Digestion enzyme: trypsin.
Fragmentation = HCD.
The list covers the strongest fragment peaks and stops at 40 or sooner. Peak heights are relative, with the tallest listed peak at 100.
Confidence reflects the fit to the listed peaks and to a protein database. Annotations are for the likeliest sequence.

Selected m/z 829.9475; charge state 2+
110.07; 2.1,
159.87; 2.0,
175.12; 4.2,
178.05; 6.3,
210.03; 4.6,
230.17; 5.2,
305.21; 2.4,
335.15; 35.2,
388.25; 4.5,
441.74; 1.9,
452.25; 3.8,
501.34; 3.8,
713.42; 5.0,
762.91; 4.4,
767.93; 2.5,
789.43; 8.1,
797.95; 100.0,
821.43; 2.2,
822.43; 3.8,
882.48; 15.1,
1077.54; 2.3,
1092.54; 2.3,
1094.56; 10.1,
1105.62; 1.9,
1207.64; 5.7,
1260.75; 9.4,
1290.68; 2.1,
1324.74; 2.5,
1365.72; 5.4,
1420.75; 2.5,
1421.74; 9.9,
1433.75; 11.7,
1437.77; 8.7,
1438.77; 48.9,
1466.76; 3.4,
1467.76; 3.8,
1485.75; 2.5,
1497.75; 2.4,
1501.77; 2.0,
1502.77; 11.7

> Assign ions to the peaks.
{"precursor-CH4SO 2+": 797.95, "y2": 335.15, "y4": 882.48, "y6": 1094.56, "b6-CH4SO": 1260.75, "y7": 1207.64, "b4-CH4SO": 713.42, "y1": 175.12, "b2-CH4SO": 501.34, "b7-NH3": 1467.76, "b1": 452.25, "b7-H2O": 1466.76, "b6": 1324.74, "intact tag": 305.21, "y6-NH3": 1077.54, "precursor-NH3 2+": 821.43, "y4 2+": 441.74}

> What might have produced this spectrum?
[+304.2071]-M[+15.9949]LPDK[+304.2071]DC[+57.0215]R, probability 0.99

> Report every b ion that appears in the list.
b1 and b6.

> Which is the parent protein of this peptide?
Cofilin-1 (Cfl1, P18760, Mus musculus), residues 74 to 81.

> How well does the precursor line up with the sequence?
Compared with the calculated m/z (829.9461), the error amounts to +1.7 ppm.